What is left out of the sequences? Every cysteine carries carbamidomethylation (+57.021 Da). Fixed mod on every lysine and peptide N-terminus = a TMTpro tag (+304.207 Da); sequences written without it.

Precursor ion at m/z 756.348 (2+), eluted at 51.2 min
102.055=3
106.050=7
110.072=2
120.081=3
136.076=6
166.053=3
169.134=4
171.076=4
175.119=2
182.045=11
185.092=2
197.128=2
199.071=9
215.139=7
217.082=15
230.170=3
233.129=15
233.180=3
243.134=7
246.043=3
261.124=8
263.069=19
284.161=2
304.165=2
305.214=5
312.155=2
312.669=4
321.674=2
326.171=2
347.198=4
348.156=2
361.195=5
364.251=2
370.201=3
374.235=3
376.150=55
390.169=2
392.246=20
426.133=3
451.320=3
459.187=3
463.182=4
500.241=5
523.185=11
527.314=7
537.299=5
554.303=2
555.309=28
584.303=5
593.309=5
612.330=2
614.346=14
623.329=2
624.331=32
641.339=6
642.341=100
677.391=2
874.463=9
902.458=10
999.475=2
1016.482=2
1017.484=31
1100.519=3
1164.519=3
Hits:
  SYSPYDM[Oxidation]LES [99%]
PTMs: oxidation on M7
Elemental formula: C60[13C]7H99N11[15N]2O24S
Calculated monoisotopic mass: 1510.6822 Da
Intensity explained: 80%
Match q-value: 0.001
Residues whose order the peaks leave open: P4-Y5, L8-E9
Annotated peaks: immonium E (102.055); y1 (106.050); immonium Y (136.076); internal-SP (185.092); internal-LE-CO (215.139); y2-H2O (217.082); internal-PY-CO (233.129); internal-LE (243.134); internal-PY (261.124); internal-DM[Oxidation] (263.069); cleaved tag (305.214); internal-YSP (348.156); a1 (364.251); internal-PYD (376.150); internal-M[Oxidation]LE (390.169); b1 (392.246); internal-YDM[Oxidation] (426.133); internal-SPYD (463.182); internal-PYDM[Oxidation] (523.185); a2 (527.314); b2-H2O (537.299); b2 (555.309); a3 (614.346); b3-H2O (624.331); b3 (642.341); a5 (874.463); b5 (902.458); b6-H2O (999.475); b6 (1017.484); b7-CH4SO (1100.519); b7 (1164.519)

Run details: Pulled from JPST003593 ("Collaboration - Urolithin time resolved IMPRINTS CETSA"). Organism(s): Homo sapiens. HEK293 cells treated, heat-challenged (IMPRINTS-CETSA), soluble proteins digested, TMT16-labelled, pooled and fractionated offline; fractions analysed by LC-MS/MS on a Q Exactive. The proteins were cleaved with trypsin. The instrument was Q Exactive, and the fragmentation method was HCD.